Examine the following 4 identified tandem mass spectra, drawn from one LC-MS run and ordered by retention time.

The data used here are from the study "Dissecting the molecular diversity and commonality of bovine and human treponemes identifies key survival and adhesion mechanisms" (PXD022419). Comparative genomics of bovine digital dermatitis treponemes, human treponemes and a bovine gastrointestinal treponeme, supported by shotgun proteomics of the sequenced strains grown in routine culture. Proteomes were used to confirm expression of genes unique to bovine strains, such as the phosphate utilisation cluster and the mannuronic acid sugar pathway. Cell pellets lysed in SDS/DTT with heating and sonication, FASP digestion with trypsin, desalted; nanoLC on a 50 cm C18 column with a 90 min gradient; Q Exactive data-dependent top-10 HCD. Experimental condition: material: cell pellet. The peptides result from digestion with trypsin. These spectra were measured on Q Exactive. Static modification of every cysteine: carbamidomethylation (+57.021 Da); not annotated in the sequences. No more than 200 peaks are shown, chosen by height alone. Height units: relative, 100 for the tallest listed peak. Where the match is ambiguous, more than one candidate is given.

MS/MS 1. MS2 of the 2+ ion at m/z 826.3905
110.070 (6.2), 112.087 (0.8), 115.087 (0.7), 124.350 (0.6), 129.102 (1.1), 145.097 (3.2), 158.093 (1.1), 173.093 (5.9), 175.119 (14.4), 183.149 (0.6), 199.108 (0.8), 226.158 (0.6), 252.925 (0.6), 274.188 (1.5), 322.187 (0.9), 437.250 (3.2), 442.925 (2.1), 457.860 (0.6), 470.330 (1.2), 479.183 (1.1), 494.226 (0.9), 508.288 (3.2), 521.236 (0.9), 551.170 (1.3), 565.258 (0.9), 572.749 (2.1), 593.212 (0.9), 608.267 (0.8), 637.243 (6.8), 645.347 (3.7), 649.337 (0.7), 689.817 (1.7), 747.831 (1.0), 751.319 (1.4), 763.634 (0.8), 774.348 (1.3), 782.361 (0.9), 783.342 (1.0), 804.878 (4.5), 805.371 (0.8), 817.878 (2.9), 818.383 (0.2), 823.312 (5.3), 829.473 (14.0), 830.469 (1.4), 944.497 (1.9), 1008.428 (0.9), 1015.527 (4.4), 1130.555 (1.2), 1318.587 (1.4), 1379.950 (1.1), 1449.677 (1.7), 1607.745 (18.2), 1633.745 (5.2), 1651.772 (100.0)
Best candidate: TATPEDADAIHAYVR plus a sodium ion in place of a proton (+21.982 Da), site not determined - 0.90
Observed mass: 1650.766 Da
What each peak is: 110.070 immonium H, 112.087 immonium R-NH3, 145.097 a2, 158.093 y1-NH3, 173.093 b2, 175.119 y1, 274.188 y2, 322.187 internal-AIH, 437.250 y3, 508.288 y4, 572.749 b11++, 608.267 b12++, 637.243 b6, 645.347 y5, 689.817 y12++, 817.878 precursor-NH3++, 818.383 precursor-NH3++ isotope, 823.312 b8, 829.473 y7, 944.497 y8, 1015.527 y9, 1130.555 y10, 1651.772 precursor

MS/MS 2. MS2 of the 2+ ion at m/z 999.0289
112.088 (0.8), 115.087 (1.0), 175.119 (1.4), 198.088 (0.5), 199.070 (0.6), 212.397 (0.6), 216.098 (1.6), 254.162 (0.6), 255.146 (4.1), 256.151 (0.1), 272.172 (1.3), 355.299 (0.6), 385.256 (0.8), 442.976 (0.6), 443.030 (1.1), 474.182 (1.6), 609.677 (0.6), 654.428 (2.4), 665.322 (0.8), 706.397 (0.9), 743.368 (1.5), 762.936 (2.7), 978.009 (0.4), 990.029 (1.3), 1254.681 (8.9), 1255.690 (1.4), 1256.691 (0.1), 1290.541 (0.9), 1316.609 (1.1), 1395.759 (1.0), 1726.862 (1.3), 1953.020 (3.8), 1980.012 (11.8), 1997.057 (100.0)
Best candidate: NTEEIRPITCEIGVLPR - 0.90
Modifications: only the fixed ones; Mass error: +1.0 ppm; Explained intensity: 81%; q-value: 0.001; Observed mass: 1996.043 Da
What each peak is: 112.088 immonium R-NH3, 175.119 y1, 198.088 b2-H2O, 199.070 b2-NH3, 216.098 b2, 254.162 y2-H2O, 255.146 y2-NH3, 256.151 y2-NH3 isotope, 272.172 y2, 385.256 y3, 474.182 b4, 654.428 y6, 743.368 b6, 990.029 precursor-H2O++, 1254.681 y11, 1255.690 y11 isotope, 1256.691 y11 2nd isotope, 1997.057 precursor

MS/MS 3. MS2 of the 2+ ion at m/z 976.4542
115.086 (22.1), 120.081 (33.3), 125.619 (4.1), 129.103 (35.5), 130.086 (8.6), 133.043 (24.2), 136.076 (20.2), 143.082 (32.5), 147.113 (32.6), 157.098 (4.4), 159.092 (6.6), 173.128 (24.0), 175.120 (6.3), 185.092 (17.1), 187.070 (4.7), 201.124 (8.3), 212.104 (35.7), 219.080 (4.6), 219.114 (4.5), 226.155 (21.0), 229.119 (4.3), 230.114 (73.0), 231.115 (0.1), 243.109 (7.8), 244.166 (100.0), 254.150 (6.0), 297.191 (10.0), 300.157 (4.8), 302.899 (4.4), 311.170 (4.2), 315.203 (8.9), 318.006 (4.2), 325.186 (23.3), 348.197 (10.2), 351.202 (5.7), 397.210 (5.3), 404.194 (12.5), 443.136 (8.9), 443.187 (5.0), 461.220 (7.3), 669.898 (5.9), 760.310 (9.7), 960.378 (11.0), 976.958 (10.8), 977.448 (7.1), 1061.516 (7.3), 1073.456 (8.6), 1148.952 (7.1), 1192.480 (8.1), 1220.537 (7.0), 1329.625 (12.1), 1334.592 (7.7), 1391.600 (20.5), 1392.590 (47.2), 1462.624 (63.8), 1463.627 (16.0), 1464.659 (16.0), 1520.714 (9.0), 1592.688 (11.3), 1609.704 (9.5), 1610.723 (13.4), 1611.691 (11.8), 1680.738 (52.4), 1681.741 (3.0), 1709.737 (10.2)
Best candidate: AASLFAGNFLAENYGCPK plus a sodium ion in place of a proton (+21.982 Da), site not determined - 0.90
Observed mass: 1950.894 Da
What each peak is: 115.086 a2, 120.081 immonium F, 129.103 y1-H2O, 130.086 y1-NH3, 133.043 immonium C(cam), 136.076 immonium Y, 143.082 b2, 147.113 y1, 173.128 internal-SL-CO, 201.124 internal-SL, 212.104 b3-H2O, 219.114 internal-FA, 226.155 y2-H2O, 230.114 b3, 231.115 b3 isotope, 243.109 internal-AGN, 244.166 y2, 325.186 b4-H2O, 404.194 y3, 461.220 y4, 960.378 y8, 1073.456 y9, 1220.537 y10, 1334.592 y11, 1391.600 y12, 1462.624 y13, 1463.627 y13 isotope, 1592.688 y14-NH3, 1609.704 y14

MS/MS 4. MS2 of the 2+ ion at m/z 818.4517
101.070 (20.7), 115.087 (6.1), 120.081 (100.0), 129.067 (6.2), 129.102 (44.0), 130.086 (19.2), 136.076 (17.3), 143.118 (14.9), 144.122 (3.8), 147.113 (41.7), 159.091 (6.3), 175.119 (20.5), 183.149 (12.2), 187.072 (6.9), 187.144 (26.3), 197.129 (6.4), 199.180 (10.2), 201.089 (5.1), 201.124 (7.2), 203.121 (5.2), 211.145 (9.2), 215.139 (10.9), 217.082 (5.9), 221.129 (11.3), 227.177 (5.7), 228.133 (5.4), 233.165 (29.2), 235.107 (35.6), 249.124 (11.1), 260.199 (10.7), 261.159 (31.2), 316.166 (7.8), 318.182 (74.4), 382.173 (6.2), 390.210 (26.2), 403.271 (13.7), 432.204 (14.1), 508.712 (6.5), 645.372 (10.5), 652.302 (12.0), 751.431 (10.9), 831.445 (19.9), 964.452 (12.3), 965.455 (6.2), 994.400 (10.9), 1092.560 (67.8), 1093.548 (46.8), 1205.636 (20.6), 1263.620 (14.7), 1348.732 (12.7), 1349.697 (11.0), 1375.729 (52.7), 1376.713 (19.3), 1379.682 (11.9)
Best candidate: IFGILPEDEAVGLIK with a sodium ion in place of a proton (+21.982 Da); the site is not settled - 0.90
Observed mass: 1634.889 Da
What each peak is: 120.081 immonium F, 129.102 y1-H2O, 130.086 y1-NH3, 147.113 y1, 183.149 internal-LP-CO, 199.180 internal-IL-CO, 211.145 internal-LP, 227.177 internal-IL, 228.133 internal-AVG, 233.165 a2, 260.199 y2, 261.159 b2, 318.182 b3, 751.431 y7, 1092.560 y10, 1205.636 y11, 1263.620 b12, 1375.729 y13, 1376.713 b13